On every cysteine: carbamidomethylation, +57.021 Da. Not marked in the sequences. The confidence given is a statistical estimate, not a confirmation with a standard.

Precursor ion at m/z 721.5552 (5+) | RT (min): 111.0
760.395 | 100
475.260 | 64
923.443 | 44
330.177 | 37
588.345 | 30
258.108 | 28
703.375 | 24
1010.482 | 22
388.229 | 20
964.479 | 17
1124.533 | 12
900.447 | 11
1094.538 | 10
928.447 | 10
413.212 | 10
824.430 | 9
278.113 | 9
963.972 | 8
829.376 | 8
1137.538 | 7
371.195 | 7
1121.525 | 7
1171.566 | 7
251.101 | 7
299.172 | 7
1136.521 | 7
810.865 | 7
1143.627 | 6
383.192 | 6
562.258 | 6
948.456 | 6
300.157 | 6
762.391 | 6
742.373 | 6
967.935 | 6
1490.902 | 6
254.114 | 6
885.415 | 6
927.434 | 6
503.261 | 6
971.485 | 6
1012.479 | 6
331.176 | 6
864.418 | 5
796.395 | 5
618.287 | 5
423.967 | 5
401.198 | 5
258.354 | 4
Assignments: y4 at 388.229 | y5 +S at 475.260 | y6 +I at 588.345 | y7 +D at 703.375 | y8 +G at 760.395 | y9 +Y at 923.443 | y10 +S at 1010.482 | y11 +N at 1124.533 | y8-H2O at 742.373 | y21-NH3++ at 1136.521 | b3-H2O at 258.108 | b4-H2O at 371.195 | b16-H2O++ at 824.430 | SY internal at 251.101 | YN internal at 278.113 | PGYGK internal at 503.261 | PGYGKN[+0.9840] internal at 618.287
Plausible peptides:
- TSSLPGYGKN[+0.9840]GLHRPVSTDFAQYNSYGDISGGVR isolated at M+2 - 35%
- TSSLPGYGKNGLHRPVSTDFAQYNSYGDISGGVR isolated at M+3 - 20%
- another sequence or form - 45%
Observed mass: 3602.740 Da (M+2 peak)

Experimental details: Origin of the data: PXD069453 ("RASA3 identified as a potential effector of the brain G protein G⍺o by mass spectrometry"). Sample: Mus musculus. The sample: material: whole brain lysate immunoprecipitate; treatment: anti-Gαo IP, GDP; dose: 100 µM nucleotide; extract: gel plug in-gel tryptic digest. The digest was prepared with trypsin. For these measurements the instrument was Q Exactive Plus and fragmentation was done by HCD.